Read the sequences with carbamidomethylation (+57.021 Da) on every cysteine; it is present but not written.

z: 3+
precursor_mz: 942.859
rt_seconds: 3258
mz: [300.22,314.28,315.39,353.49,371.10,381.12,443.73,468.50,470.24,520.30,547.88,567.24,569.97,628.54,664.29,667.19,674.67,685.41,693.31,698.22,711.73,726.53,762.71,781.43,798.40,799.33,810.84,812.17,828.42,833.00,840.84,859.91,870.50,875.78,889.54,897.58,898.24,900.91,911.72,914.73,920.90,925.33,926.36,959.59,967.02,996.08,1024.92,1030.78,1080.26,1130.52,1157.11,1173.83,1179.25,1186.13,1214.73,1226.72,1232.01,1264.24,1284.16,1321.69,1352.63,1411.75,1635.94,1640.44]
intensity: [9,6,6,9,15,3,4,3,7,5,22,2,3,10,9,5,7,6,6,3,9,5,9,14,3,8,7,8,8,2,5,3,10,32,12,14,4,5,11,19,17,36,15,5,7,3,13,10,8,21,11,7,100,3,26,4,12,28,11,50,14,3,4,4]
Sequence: LADVAPTLLDLMGLAKPAQM[+15.9949]TGETLIK, probability 0.80; LADVAPTLLDLM[+15.9949]GLAKPAQMTGETLIK, probability 0.10
These differ only in where the modification sits.
Species: Acetobacterium wieringae
Peak identities for the first candidate: 1179.25 y22^2 | 1321.69 y25^2 | 875.78 y25-18^3 | 1264.24 y24^2 | 1214.73 y23^2 | 1130.52 y21^2 | 781.43 b8 | 1024.92 b20-18^2 or b20-17^2 | 1284.16 b25^2 | 300.22 b3 | 812.17 b16^2 | 1080.26 y20^2 | 967.02 y18^2 | 470.24 b5 | 567.24 b6

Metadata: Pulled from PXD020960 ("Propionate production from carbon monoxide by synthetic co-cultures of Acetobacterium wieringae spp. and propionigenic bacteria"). Species in the dataset: Acetobacterium wieringae and Anaerotignum neopropionicum DSM 3847. Experimental condition: strain: Acetobacterium wieringae strain JM + Anaerotignum neopropionicum DSM 3847; material: cell pellet; treatment: carbon monoxide with 20 mM acetate; medium: basal medium with 1 mM formate, 0.1 g/L yeast extract, 20 mM acetate, CO/N2/CO2 (50:30:20) headspace; time: day 4; extract: SDS lysate, in-gel trypsin digest; fraction: gel slice 1. Proteolysis: trypsin. Instrument: LTQ Orbitrap, CID. Fragment masses are of low resolution, good to about 0.5 m/z.